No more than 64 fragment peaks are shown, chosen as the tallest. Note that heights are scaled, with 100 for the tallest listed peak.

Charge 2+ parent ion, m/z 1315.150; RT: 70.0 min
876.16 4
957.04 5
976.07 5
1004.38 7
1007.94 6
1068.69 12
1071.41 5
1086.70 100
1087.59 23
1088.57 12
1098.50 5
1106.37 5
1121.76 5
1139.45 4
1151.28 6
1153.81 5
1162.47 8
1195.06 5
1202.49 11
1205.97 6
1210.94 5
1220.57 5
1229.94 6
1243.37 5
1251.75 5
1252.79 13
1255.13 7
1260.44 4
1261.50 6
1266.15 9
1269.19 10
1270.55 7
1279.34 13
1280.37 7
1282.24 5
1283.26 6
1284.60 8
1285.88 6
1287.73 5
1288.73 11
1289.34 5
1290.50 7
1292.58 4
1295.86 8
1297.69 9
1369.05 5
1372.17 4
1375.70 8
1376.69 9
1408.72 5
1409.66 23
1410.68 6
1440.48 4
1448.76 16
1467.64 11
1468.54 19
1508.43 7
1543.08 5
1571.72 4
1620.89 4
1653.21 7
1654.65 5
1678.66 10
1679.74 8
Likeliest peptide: VAASGTDTTFGLVSC(cam)GTGAGVQIFANK
Certainty: 90%
Modified residues: carbamidomethylation on C15
Molecular formula: C113H181N31O39S
Bonds covered: 4 of 26
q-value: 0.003
Precursor neutral mass: 2628.285 Da
Order not fixed by the main ion series: V1-F10, G11-V13, S14-C15, G16-T17, G18-K27
Identified fragments: 1004.38: y10+, 1162.47: y12+, 1409.66: y14+, 1678.66: y17+, 1220.57: b13+, 1467.64: b15+, 1202.49: b13-H2O+, 1410.68: y14+ M+1, 1679.74: y17+ M+1

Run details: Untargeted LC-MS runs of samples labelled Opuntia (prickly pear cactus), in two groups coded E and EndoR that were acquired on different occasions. Digestion enzyme: trypsin. These are CID spectra. The fragment scans are low resolution (about ±0.5 m/z).